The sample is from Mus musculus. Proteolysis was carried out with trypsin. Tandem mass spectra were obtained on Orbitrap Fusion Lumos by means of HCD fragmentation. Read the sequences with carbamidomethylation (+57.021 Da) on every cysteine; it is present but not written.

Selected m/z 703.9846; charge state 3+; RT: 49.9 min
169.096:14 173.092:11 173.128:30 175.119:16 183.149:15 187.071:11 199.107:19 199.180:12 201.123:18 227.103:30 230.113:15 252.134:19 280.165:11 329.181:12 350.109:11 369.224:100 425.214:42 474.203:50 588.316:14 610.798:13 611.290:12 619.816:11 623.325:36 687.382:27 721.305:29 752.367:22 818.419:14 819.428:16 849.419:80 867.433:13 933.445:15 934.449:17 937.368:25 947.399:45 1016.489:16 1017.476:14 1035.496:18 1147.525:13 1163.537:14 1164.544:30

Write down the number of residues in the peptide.
Residue count: 18.

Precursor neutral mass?
Taking the proton mass 1.00728 off the m/z and then multiplying by 3 gives 2108.932 Da.

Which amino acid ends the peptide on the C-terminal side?
Arginine, written R.

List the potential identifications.
KMSLQVMDTEPEGQS(ph)PPR (0.99)

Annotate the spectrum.
369.224 -> y3; 849.419 -> y8-H3PO4; 474.203 -> y8 2+; 947.399 -> y8; 425.214 -> y8-H3PO4 2+; 623.325 -> y6-H3PO4; 173.128 -> int. SL-CO; 227.103 -> int. EP; 721.305 -> y6; 687.382 -> b6; 752.367 -> y7-H3PO4; 199.107 -> int. EP-CO; 201.123 -> int. SL; 934.449 -> b8 13C; 1016.489 -> b9-H2O; 175.119 -> y1; 933.445 -> b8; 1017.476 -> b9-NH3; 588.316 -> b5; 1163.537 -> b10; 818.419 -> b7; 329.181 -> int. SLQ; 187.071 -> int. EG

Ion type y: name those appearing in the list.
y1, y3, y6 and y8.

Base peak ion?
The ion observed at m/z 369.224 is y3. It represents the last 3 residues (PPR), charge 1+.

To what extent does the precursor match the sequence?
Error in ppm: +2.3 (calculated m/z 703.9830).

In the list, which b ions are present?
b5, b6, b7, b8 and b10.